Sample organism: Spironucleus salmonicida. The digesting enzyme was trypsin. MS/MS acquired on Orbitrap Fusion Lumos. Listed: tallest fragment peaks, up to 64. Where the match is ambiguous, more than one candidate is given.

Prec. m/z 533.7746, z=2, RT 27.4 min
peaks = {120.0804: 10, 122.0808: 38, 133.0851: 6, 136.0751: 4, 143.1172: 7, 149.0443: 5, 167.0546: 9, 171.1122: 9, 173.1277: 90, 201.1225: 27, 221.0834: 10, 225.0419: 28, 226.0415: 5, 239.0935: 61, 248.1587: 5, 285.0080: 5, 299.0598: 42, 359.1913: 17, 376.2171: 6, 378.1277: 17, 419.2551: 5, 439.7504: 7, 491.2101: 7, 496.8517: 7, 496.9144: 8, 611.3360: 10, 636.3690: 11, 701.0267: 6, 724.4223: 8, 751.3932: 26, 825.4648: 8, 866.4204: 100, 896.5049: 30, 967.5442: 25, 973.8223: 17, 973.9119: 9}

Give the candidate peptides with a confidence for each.
SLDDFLQTK [secure, 99%]

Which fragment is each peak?
248.16 (y2), 376.22 (y3), 636.37 (y5), 751.39 (y6), 866.42 (y7), 201.12 (b2), 359.19 (y3-NH3), 173.13 (a2), 378.13 (int DDF), 491.21 (int LDDF), 120.08 (imm F)
Probable second peptide in the scan: VAATLYSTLK (2+, m/z 533.81): 171.11 (b2), 611.34 (y5), 724.42 (y6), 825.46 (y7), 896.50 (y8), 967.54 (y9)